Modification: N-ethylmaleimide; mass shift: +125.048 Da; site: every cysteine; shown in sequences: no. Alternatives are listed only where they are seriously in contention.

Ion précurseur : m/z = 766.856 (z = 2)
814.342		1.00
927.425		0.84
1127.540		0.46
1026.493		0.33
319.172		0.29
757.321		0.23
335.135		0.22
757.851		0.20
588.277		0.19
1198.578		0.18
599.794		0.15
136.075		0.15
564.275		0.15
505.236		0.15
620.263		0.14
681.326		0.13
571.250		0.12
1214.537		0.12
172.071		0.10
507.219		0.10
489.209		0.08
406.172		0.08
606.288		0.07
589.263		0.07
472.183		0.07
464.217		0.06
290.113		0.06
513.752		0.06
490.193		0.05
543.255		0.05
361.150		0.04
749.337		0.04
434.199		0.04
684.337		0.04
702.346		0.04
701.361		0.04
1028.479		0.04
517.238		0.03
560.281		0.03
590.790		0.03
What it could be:
#1 GNYATVIGHDADSGR (prob. 99%)
Modified residues: none
Calculated monoisotopic mass: 1531.7015 Da
Cleavages seen: 11 of 14
From protein: 60S ribosomal protein L2 (FGENESH: predicted gene_1.22, A0A061BIG9)
Species: Rhodotorula toruloides
Neutral mass: 1531.697 Da
Termini: one end was not made by the enzyme
Residues the ladder does not order: G1-N2, S13-R15
Peak assignments: 814.342 (y8); 927.425 (y9); 1127.540 (y11); 1026.493 (y10); 319.172 (y3); 757.321 (y7); 335.135 (b3); 757.851 (parent-H2O++); 588.277 (b6-H2O); 1198.578 (y12); 599.794 (y12++); 136.075 (imm(Y)); 564.275 (y11++); 505.236 (y5); 620.263 (y6); 681.326 (y13++); 1214.537 (b12); 172.071 (b2); 507.219 (b5); 489.209 (b5-H2O); 406.172 (b4); 606.288 (b6); 589.263 (b6-NH3); 464.217 (y9++); 513.752 (y10++); 490.193 (b5-NH3); 434.199 (y4); 702.346 (b7-NH3); 701.361 (b7-H2O); 1028.479 (b10); 590.790 (y12-H2O++)

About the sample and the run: Organisms in this study: Yarrowia lipolytica and Rhodotorula toruloides. Digestion was done with trypsin. MS/MS fragmentation: HCD.